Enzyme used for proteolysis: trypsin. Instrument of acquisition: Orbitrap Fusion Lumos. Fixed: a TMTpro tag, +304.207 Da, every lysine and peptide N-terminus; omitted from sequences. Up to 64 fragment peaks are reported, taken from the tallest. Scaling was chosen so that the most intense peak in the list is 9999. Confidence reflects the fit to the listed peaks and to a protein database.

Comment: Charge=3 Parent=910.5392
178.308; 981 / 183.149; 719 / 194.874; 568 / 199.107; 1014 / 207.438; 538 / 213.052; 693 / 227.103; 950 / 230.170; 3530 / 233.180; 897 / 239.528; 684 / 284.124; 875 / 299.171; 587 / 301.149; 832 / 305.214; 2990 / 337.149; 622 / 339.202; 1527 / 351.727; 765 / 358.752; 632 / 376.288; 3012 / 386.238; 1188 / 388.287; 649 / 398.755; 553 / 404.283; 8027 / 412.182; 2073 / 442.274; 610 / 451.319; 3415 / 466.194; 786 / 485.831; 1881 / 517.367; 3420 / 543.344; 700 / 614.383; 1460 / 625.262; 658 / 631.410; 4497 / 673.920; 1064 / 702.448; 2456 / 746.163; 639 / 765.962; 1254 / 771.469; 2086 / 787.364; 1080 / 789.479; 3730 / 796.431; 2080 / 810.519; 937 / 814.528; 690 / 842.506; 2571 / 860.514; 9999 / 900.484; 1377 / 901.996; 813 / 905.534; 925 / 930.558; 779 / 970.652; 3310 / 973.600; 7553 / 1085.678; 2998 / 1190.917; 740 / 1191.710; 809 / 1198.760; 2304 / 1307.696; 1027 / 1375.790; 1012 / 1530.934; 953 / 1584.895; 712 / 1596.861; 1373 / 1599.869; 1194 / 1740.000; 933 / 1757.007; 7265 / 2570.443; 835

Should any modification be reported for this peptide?
Negative.

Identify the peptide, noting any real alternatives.
VLNASAIPEGQFIDSKK
Estimated probability: 0.99

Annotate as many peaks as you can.
199.107,PE-CO internal
227.103,PE internal
284.124,PEG internal
299.171,LNA internal
305.214,cleaved tag
376.288,a1+
404.283,b1+
412.182,PEGQ internal
451.319,y1+
485.831,y3++
517.367,b2+
543.344,y4++
614.383,b3-NH3+
631.410,b3+
702.448,b4+
765.962,y8++
771.469,b5-H2O+
789.479,b5+
842.506,b6-H2O+
860.514,b6+
970.652,y3+
973.600,b7+
1085.678,y4+
1198.760,y5+
1757.007,y10+

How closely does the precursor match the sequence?
Theory gives m/z 910.5388; the error is then +0.5 ppm.

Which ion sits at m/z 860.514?
It is b6+ at m/z 860.514: the first 6 residues (VLNASA), charge 1+.